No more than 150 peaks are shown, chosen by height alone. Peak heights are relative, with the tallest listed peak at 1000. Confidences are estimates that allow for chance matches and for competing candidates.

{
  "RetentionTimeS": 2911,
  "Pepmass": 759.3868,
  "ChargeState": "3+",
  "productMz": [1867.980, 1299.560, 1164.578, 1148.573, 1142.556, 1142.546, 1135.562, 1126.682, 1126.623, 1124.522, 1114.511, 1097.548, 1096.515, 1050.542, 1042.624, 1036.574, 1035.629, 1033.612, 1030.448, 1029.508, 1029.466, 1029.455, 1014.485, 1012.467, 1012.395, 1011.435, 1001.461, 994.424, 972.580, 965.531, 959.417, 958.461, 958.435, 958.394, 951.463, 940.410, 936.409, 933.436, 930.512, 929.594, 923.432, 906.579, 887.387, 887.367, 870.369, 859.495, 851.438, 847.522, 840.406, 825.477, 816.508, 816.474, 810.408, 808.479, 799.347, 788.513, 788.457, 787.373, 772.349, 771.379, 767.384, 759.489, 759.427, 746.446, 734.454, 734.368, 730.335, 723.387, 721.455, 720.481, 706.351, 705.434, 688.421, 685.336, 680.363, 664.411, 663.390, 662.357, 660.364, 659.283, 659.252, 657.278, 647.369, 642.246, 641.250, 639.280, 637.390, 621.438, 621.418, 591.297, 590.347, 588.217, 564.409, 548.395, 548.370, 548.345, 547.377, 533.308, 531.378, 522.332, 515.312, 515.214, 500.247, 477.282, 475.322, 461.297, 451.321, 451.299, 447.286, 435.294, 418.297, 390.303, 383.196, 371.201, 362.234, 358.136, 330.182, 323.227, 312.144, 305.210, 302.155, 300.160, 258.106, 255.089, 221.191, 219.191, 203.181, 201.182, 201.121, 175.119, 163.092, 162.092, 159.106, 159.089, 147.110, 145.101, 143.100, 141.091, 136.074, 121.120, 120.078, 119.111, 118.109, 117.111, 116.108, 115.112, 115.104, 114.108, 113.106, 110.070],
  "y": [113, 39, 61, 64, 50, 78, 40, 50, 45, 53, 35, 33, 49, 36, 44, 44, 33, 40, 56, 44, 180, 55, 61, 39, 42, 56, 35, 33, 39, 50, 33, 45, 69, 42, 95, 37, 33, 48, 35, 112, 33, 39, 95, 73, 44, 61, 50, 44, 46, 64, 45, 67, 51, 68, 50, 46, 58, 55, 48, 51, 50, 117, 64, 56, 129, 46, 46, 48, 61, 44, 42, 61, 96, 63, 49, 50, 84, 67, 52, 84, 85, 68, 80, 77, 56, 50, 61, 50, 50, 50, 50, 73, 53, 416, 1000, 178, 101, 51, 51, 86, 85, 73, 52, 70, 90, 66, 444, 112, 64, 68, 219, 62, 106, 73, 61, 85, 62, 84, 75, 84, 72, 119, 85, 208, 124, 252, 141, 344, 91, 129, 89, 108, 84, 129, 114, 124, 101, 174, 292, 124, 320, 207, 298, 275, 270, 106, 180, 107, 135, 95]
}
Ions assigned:
m/z 451.32: y1
m/z 548.37: y2
m/z 663.39: y3
m/z 847.52: y5
m/z 588.22: b5
m/z 659.25: b6
m/z 772.35: b7
m/z 887.37: b8
m/z 958.39: b9
m/z 1029.46: b10
m/z 1142.55: b11
m/z 641.25: b6-H2O
m/z 642.25: b6-NH3
m/z 940.41: b9-H2O
m/z 1011.44: b10-H2O
m/z 1124.52: b11-H2O
m/z 258.11: DAA internal
m/z 358.14: NQD internal
m/z 305.21: tag ion
m/z 113.11: reporter ion
m/z 114.11: reporter ion
m/z 115.10: reporter ion
m/z 115.11: reporter ion
m/z 116.11: reporter ion
m/z 117.11: reporter ion
m/z 118.11: reporter ion
m/z 119.11: reporter ion
m/z 121.12: reporter ion
Rank 1: TENQDAIDAAIVGMLADPK(itraq8) - good, 90%
PTMs: an iTRAQ 8-plex tag on K19; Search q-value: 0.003; Neutral mass: 2275.139 Da; Order not shown by the fragments: T1-D5, V12-M14, L15-A16

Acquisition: Taxon: Arachis hypogaea. Conditions of this sample: run type: fraction series; material: shell; extract: high-pH reversed-phase peptide fraction; itraq channels: mixed treatment conditions. Digested with trypsin. Analysis was carried out on TripleTOF 5600.